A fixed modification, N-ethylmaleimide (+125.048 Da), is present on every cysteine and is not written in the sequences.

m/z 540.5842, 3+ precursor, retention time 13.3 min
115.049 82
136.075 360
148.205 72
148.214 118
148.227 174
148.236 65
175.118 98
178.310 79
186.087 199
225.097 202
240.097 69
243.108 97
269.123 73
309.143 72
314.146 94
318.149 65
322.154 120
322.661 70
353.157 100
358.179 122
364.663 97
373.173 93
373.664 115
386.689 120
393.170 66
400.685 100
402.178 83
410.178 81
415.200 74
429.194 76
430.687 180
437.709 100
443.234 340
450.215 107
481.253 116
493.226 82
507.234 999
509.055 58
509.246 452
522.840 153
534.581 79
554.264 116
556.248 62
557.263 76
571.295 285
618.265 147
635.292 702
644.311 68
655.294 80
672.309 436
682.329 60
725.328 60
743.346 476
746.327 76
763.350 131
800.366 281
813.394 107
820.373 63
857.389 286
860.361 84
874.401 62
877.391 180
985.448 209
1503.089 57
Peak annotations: 175.118: y1 +R, 322.154: y2 +M(ox), 450.215: y3 +Q, 507.234: y4 +G, 635.292: y5 +Q, 318.149: y5 2+, 763.350: y6 +Q, 820.373: y7 +G, 877.391: y8 +G, 556.248: y10 2+ +YA, 225.097: b2 +SH, 353.157: b3 +Q, 410.178: b4 +G, 509.246: b5 +V, 672.309: b6 +Y, 743.346: b7 +A, 800.366: b8 +G, 400.685: b8 2+, 857.389: b9 +G, 429.194: b9 2+, 985.448: b10 +Q, 493.226: b10 2+, 443.234: y4-CH4SO, 571.295: y5-CH4SO, 618.265: y5-NH3, 746.327: y6-NH3, 373.664: y6-NH3 2+, 402.178: y7-NH3 2+, 813.394: y8-CH4SO, 860.361: y8-NH3, 430.687: y8-NH3 2+, 725.328: b7-H2O, 481.253: a5, 644.311: a6, 534.581: precursor-H2O 3+, 115.049: int. GG, 186.087: int. QG, 243.108: int. GGQ, 314.146: int. GQQ, 136.075: immonium Y
Likeliest peptide: SHQGVYAGGQQGQM(ox)R (prob. 99%)
Molecular formula: C65H102N24O23S
Monoisotopic mass: 1618.7270 Da
Error: +2.3 ppm
Intensity explained: 79%
Bonds covered: 13 of 14
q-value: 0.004
Order not fixed by the main ion series: S1-H2

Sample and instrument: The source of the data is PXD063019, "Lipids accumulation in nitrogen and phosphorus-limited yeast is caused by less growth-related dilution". The study covers Yarrowia lipolytica and Rhodotorula toruloides. Sample details: strain: IFO0880; material: cells; method: label-free data-dependent acquisition, Orbitrap Fusion Lumos. Proteins were digested with trypsin. Tandem mass spectra were obtained by HCD.